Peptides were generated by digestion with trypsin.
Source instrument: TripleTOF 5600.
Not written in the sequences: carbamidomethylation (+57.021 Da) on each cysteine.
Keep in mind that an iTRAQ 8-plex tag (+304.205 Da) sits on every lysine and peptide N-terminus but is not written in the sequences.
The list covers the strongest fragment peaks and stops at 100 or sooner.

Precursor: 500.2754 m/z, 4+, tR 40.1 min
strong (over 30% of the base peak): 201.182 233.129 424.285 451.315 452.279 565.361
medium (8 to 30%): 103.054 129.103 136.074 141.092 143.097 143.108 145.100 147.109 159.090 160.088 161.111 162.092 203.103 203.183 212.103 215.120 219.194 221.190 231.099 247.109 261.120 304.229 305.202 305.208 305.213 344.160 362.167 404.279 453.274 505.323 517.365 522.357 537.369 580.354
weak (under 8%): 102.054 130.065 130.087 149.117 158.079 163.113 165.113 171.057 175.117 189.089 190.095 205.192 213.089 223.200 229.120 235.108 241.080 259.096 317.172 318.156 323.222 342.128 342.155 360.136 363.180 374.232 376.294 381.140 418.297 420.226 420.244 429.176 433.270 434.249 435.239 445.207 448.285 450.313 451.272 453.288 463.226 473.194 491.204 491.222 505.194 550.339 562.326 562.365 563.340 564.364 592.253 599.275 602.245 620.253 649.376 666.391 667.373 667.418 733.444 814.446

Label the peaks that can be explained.
452.28  b1
451.32  y1
565.36  b2
424.29  a1
136.07  imm Y
537.37  a2
344.16  int PYT-18
305.21  whole tag
580.35  y2
362.17  int PYT
102.05  imm E
814.45  y4
620.25  int PYTEE
360.14  int TEE
649.38  y3-18
342.13  int TEE-18
563.34  y2-17

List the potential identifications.
FIPYTEEFSEK (0.90)

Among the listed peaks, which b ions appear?
b1 and b2.

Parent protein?
SEC23-interacting protein (Sec23ip, Q6NZC7), residues 351 to 361.